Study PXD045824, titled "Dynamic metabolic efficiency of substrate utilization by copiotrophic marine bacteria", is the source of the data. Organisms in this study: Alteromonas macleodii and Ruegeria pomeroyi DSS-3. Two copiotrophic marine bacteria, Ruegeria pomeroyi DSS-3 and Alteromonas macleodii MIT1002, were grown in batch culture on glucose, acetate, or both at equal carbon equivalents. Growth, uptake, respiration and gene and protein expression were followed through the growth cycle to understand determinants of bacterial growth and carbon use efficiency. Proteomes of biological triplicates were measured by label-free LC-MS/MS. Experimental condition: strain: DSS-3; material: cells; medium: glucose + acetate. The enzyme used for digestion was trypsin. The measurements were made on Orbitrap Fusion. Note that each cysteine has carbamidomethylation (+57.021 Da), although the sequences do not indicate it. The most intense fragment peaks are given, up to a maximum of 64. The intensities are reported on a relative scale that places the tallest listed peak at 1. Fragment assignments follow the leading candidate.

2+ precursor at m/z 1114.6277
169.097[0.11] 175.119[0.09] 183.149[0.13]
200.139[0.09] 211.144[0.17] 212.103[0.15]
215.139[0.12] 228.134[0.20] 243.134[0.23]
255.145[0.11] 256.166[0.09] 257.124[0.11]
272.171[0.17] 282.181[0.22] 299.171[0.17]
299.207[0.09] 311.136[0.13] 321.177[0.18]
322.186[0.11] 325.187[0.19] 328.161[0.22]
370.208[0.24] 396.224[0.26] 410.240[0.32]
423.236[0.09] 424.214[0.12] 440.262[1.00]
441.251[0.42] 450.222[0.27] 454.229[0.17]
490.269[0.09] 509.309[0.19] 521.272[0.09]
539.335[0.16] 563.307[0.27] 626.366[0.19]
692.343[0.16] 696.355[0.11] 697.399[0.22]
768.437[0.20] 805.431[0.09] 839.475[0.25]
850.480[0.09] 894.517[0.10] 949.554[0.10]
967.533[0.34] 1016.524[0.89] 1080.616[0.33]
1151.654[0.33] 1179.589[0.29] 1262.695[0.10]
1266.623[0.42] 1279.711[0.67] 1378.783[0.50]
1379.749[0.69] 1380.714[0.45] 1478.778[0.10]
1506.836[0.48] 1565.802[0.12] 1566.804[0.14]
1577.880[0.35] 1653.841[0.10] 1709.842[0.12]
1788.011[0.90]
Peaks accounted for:
169.097 → int AP
175.119 → y1
183.149 → int PL-CO
200.139 → int LN-CO
211.144 → int PL
228.134 → int LN
255.145 → y2-NH3
256.166 → b3
272.171 → y2
282.181 → int APL
299.171 → int ALN
370.208 → b4
396.224 → int LNAP
410.240 → int PLAQ
423.236 → b5-H2O
440.262 → y4
441.251 → b5
509.309 → int PLAQV
521.272 → b6-NH3
539.335 → y5
626.366 → y6
697.399 → y7
768.437 → y8
839.475 → y9
850.480 → b9
894.517 → y18^2
949.554 → b10
967.533 → y10
1080.616 → y11
1151.654 → y12
1262.695 → y13-NH3
1279.711 → y13
1378.783 → y14
1506.836 → y15
1577.880 → y16
1788.011 → y18
Proposed peptide: AALNAPLAQVQALQAAASVPAPR - 99%
Monoisotopic mass: 2227.2437 Da
Precursor mass error: -1.3 ppm
Explained intensity: 61%
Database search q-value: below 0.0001
Source protein: Uncharacterized protein (SPO1352a, V5V0J8)
Species: Ruegeria pomeroyi
Neutral mass: 2227.241 Da
Order not fixed by the main ion series: A1-L3, P6-L7, P20-A21
Probable co-eluting peptide: LEAGFGSSVLSYPNLEIESSK (2+), giving b2 243.134, y3 321.177, y4 450.222, y5 563.307, y6 692.343, y7 805.431, y9 1016.524, y10 1179.589, y11 1266.623, y13 1478.778, y14 1565.802